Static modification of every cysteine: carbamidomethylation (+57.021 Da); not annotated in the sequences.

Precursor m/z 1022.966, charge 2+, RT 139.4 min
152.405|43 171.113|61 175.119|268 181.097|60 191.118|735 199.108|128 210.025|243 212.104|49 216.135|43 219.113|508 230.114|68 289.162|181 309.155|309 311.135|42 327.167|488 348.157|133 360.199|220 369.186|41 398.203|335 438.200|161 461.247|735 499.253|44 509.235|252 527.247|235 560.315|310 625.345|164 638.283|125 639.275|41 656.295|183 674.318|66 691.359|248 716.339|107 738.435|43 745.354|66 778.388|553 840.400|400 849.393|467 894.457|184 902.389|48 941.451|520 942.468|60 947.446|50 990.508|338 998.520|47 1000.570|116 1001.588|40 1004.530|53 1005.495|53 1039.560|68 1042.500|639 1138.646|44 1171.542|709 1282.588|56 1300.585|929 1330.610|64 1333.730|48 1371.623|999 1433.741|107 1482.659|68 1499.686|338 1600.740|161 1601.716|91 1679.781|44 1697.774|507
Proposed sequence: AFEPTQAEETYSMVTANR, 99%
Modifications: none
Theoretical neutral mass: 2043.9208 Da
Share of listed intensity explained: 77%
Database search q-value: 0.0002
Source protein: Photosystem II D2 protein (psbD, A0A1U7J1L0)
Protein positions: 234-251
Neutral mass: 2043.917 Da
Order taken from the database: A1-F2
Fragment ions: int(PT-CO) at 171.113, y1 at 175.119, int(PT-H2O) at 181.097, a2 at 191.118, int(PT) at 199.108, int(TQ-H2O) at 212.104, b2 at 219.113, int(TQ) at 230.114, y2 at 289.162, int(PTQ-H2O) at 309.155, int(PTQ) at 327.167, b3 at 348.157, y3 at 360.199, int(PTQA) at 398.203, y4 at 461.247, int(PTQAE) at 527.247, y5 at 560.315, b6 at 674.318, y6 at 691.359, b7 at 745.354, y7 at 778.388, y15^2+ at 849.393, y8 at 941.451, y9 at 1042.500, y10 at 1171.542, y11 at 1300.585, y12 at 1371.623, y13-NH3 at 1482.659, y13 at 1499.686, y14 at 1600.740, y15-H2O at 1679.781, y15 at 1697.774

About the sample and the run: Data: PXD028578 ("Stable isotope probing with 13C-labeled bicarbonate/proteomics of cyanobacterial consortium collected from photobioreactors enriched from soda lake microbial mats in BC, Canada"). The biological source of the sample is Phormidium sp. OSCR. The sample: material: cell pellet; treatment: 13C-bicarbonate (2% 13C); setting: stirred photobioreactor, 16:8 h light:dark. Peptides were generated by digestion with trypsin. Run on Q Exactive, fragmented with HCD.